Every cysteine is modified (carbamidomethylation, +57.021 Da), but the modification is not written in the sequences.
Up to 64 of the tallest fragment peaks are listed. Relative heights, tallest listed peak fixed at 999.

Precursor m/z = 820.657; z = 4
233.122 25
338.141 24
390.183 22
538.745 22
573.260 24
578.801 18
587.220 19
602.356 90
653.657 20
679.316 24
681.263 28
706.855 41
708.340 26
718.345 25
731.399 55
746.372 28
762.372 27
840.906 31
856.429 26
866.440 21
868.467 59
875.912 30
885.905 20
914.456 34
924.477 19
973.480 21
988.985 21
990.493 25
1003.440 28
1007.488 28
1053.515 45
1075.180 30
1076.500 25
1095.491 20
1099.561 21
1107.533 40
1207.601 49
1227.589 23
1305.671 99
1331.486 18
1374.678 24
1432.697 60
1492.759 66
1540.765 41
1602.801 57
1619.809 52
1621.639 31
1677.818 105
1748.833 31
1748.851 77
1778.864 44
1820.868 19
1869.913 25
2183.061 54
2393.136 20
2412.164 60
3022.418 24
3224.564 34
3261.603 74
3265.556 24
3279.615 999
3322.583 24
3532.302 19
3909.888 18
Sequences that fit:
1. FLEERKEELEEVAHELAETEHENTVLR 90%
Modified residues: none; Chemical formula: C141H223N39O51; Cleavages seen: 10 of 26; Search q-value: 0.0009; Stretches of unproven order: F1-L9, E15-A17, E18-E20, N23-R27
Fragment assignments: 578.801 b9-H2O++, 602.356 y5, 708.340 b11-NH3++, 731.399 y6, 762.372 y13-NH3++, 868.467 y7, 914.456 b7-H2O, 924.477 y16++, 988.985 y17++, 1053.515 y18++, 1227.589 y10, 1432.697 b11, 1540.765 y13, 1602.801 b13, 1677.818 y14, 1748.851 y15, 2412.164 b20, 3279.615 prec

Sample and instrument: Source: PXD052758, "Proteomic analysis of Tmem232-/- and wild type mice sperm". Biological source: Mus musculus. Conditions of this sample: material: sperm from caudal epididymis; time: 8 weeks old; multiplexed genotypes: Tmem232 knockout and wild type. The digest was prepared with trypsin. Acquisition was done on timsTOF Pro. Fragments with a clear isotope pattern were recalculated as singly charged ions.